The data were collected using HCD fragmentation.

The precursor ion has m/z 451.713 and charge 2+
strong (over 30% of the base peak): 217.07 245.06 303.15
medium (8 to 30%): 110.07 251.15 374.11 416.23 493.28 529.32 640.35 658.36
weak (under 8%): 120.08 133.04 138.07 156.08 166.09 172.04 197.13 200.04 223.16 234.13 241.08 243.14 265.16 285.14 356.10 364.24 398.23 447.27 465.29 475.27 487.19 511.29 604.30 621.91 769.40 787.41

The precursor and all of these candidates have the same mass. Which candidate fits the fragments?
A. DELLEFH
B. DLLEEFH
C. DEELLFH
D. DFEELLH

Best fit: C

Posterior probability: 90%
Peak annotations: 156.08 [y1] | 303.15 [y2] | 416.23 [y3] | 529.32 [y4] | 265.16 [y4^2] | 658.36 [y5] | 787.41 [y6] | 138.07 [y1-18] | 285.14 [y2-18] | 398.23 [y3-18] | 640.35 [y5-18] | 769.40 [y6-18] | 243.14 [int EL] | 110.07 [immonium H] | 120.08 [immonium F]